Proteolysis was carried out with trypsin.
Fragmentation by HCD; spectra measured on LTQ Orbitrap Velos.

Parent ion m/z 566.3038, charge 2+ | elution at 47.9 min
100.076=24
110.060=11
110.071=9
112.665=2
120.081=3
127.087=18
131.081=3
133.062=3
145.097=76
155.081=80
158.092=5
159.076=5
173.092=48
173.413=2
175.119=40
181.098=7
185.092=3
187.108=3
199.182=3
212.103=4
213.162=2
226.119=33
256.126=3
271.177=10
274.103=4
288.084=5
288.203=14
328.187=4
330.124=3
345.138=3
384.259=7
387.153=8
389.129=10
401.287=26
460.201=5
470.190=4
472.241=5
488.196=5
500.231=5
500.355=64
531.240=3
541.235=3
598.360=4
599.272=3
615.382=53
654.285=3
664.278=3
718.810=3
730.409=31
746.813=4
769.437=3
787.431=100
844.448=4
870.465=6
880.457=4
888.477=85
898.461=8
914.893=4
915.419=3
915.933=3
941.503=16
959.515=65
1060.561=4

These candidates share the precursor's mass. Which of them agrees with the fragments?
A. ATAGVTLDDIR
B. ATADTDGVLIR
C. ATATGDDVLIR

C fits best. Matched b and y fragment ions: 6 for A, 9 for B and 11 for C.

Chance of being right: 99%
Explained peaks: y1+ at 175.119; y2+ at 288.203; y3+ at 401.287; y4+ at 500.355; y5+ at 615.382; y6+ at 730.409; y7+ at 787.431; y8+ at 888.477; y9+ at 959.515; y10+ at 1060.561; b2+ at 173.092; y1-NH3+ at 158.092; y2-NH3+ at 271.177; y3-NH3+ at 384.259; y5-NH3+ at 598.360; y8-H2O+ at 870.465; y9-H2O+ at 941.503; b2-H2O+ at 155.081; b3-H2O+ at 226.119; a2+ at 145.097; int(TG-CO) at 131.081; int(TG) at 159.076; int(VL) at 213.162; int(TGD) at 274.103; int(GDD) at 288.084; int(DVL) at 328.187; int(ATGD) at 345.138; int(GDDV) at 387.153; int(TGDD) at 389.129